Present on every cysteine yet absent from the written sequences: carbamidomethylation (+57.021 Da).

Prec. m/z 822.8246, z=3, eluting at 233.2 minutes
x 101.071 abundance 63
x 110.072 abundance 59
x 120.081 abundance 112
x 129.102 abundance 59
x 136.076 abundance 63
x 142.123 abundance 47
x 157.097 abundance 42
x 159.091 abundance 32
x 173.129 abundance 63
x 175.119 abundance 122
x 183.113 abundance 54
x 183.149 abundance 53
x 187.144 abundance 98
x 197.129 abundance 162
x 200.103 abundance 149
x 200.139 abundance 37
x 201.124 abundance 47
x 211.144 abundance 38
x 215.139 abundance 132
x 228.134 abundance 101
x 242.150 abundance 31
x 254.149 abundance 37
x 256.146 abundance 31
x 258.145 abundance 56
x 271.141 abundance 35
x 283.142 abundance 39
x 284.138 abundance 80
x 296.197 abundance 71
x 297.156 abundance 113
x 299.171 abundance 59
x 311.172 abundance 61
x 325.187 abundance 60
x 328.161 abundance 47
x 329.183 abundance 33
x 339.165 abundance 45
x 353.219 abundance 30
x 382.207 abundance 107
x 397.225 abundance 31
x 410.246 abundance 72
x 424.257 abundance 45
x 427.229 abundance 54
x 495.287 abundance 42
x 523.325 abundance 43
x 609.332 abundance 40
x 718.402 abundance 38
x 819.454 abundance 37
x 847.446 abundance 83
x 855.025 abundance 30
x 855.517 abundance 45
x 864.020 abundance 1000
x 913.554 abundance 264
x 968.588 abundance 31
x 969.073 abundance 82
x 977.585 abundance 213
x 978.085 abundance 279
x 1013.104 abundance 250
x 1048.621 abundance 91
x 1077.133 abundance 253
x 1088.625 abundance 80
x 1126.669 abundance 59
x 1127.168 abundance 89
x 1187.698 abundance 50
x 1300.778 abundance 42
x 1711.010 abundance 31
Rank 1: LTVGAAQVPAQLLVGALRVLAYSR
Reliability: good
Other possibilities: -
PTMs: none
Molecular formula: C112H192N32O30
Calculated monoisotopic mass: 2465.4482 Da
Intensity explained: 74%
Bond coverage: 9 of 23
Protein: Monocyte differentiation antigen CD14 (CD14, P08571)
Measured neutral mass: 2465.452 Da
Peak annotations:
175.12: y1 +R
609.33: y5
977.59: y8 +LRV
1048.62: y9 +A
864.02: y16 2+
913.55: y17 2+ +V
1013.10: y19 2+ +AQ
1077.13: y21 2+ +GA
1126.67: y22 2+ +V
215.14: b2 +LT
1088.63: y10-NH3
1187.70: y11-NH3
1300.78: y12-NH3
969.07: y18-NH3 2+
197.13: b2-H2O
296.20: b3-H2O
353.22: b4-H2O
424.26: b5-H2O
187.14: a2
129.10: int(VG-CO)
157.10: int(VG)
173.13: int(TV-CO)
183.11: int(TV-H2O)
200.10: int(AQ)
200.14: int(QV-CO)
201.12: int(TV)
228.13: int(QV)
242.15: int(QL)
258.15: int(TVG)
271.14: int(AAQ)
297.16: int(PAQ)
299.17: int(AQV)
325.19: int(QVP)
328.16: int(GAAQ)
329.18: int(TVGA)
523.33: int(PAQLL)
101.07: immonium Q
136.08: immonium Y
1127.17: y22 2+ isotope

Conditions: Biological source: Homo sapiens. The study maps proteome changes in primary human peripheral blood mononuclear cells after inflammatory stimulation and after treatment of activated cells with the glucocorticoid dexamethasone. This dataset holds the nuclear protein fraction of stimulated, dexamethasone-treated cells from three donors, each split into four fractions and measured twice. Recorded for this sample: material: peripheral blood mononuclear cells; treatment: inflammatory stimulation plus dexamethasone; extract: nuclear proteins; method: Q Exactive LC-MS/MS. Digested with trypsin. Ions fragmented via HCD.